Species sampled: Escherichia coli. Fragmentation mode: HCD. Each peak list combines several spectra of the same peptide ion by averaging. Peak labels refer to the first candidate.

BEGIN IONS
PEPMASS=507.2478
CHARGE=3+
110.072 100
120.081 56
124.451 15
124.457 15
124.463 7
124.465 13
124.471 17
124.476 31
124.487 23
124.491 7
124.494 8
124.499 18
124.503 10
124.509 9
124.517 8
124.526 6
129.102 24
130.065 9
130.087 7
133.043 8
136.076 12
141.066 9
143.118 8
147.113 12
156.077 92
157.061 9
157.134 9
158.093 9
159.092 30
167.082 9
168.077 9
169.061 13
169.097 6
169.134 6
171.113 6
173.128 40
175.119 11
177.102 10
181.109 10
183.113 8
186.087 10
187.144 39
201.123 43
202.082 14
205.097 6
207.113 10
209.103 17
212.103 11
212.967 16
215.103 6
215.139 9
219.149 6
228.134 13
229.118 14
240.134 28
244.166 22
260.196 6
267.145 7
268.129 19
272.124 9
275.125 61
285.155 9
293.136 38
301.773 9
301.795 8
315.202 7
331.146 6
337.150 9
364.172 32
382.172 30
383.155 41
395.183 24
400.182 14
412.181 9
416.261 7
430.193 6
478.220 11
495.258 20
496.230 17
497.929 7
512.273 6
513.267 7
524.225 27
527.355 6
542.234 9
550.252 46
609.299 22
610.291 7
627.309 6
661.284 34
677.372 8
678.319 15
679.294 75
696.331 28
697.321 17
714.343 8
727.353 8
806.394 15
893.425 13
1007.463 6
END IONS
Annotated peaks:
  110.07 Imm-H
  156.08 y1
  158.09 a2
  159.09 Imm-W
  168.08 b2-H2O
  169.06 b2-NH3
  181.11 internal AH-CO
  186.09 b2
  187.14 internal SI[Methyl]-CO
  201.12 internal DL-CO
  202.08 internal NS
  209.10 internal AH
  215.10 internal VD
  215.14 internal SI[Methyl]
  228.13 internal LN
  229.12 internal DL
  267.15 b3-H2O
  268.13 b3-NH3
  272.12 internal GVD
  275.13 y2-H2O
  285.16 b3
  293.14 y2
  331.15 y5-H2O++
  364.17 y3
  382.17 b4-H2O
  383.16 b4-NH3
  395.18 internal WAH
  400.18 b4
  430.19 internal DLNS
  495.26 b5-H2O
  513.27 b5
  524.23 internal EWAH
  550.25 y4
  609.30 b6-H2O
  627.31 b6
  661.28 y5-H2O
  679.29 y5
  697.32 b7-NH3
  714.34 b7
  806.39 y6
  893.43 y7
  1007.46 y8
Plausible peptides: {"QGVDLNSI[Methyl]EWAHH": "confident"}
Share of listed intensity explained: 59%
Backbone bonds with an ion: 11 of 12
From protein: Cysteine desulfurase IscS (iscS, P0A6B7)
Protein positions: 392-404
Taxon: Escherichia coli